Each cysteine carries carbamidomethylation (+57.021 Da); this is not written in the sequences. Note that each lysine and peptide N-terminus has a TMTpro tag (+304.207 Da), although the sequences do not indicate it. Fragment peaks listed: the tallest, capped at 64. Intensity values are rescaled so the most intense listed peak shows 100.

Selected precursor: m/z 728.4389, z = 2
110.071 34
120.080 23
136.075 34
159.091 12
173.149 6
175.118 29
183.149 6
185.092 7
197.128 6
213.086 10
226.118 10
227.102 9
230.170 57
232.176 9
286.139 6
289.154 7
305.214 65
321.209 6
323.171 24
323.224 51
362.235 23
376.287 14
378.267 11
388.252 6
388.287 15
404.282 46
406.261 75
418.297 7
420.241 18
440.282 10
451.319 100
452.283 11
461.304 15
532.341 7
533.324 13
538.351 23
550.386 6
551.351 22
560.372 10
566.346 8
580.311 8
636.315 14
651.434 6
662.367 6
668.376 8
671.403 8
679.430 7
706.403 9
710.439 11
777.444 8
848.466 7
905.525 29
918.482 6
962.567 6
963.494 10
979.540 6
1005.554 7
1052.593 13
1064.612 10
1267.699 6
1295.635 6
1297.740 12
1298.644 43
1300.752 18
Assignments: 451.319 [y1 +K], 566.346 [y2 +D], 679.430 [y3 +I], 905.525 [y5 +PE], 1052.593 [y6 +F], 404.282 [b1 +V], 551.351 [b2 +F], 777.444 [b4 +PE], 1005.554 [b6 +ID], 376.287 [a1], 120.080 [imm F], 305.214 [cleaved tag]
Top hit: VFPEIDK (prob. 90%)
Theoretical neutral mass: 1454.8630 Da
Precursor error: +0.2 ppm
Explained intensity: 31%
Cleavages seen: 5 of 6
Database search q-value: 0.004
Source protein: tRNA-dihydrouridine(16/17) synthase [NAD(P)(+)]-like (Dus1l, Q8C2P3)
Taxon: Mus musculus
Observed mass: 1454.863 Da
Order taken from the database: P3-E4

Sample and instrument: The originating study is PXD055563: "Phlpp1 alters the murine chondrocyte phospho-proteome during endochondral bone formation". The sample is from Mus musculus. Digestion was done with trypsin. The experiment used Orbitrap Fusion Lumos as its mass spectrometer.